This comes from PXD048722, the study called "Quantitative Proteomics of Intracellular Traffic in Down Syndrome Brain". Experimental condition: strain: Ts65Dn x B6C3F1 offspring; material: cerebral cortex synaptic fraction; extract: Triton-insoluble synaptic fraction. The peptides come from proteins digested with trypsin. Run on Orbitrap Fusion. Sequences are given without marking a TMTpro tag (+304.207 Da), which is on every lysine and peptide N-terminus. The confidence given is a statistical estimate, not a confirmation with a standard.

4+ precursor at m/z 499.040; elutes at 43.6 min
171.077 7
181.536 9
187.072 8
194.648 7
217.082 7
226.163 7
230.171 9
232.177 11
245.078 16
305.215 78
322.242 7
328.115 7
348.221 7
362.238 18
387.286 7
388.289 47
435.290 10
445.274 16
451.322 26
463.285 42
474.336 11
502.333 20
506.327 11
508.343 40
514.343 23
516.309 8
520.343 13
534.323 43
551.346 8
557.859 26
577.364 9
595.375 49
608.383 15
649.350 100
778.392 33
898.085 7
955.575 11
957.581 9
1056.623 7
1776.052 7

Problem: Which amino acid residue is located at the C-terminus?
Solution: Lysine, i.e. K.

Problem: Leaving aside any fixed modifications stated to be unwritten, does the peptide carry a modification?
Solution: No.

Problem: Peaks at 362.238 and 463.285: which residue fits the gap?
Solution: gap=101.047; residue=threonine (T); residue mass=101.048

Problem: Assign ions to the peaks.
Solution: 187.072 = internal-AD, 217.082 = internal-DE-CO, 226.163 = y1++, 245.078 = internal-DE, 305.215 = tag ion, 362.238 = b1, 435.290 = a2, 445.274 = b2-H2O, 451.322 = y1, 463.285 = b2, 502.333 = internal-SK-H2O, 506.327 = a3, 508.343 = y2, 514.343 = y4++, 516.309 = b3-H2O, 520.343 = internal-SK, 534.323 = b3, 557.859 = y5++, 577.364 = y3-H2O, 595.375 = y3, 608.383 = y6++, 649.350 = b4, 778.392 = b5

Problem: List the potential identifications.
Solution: GTADETSKSGK - confident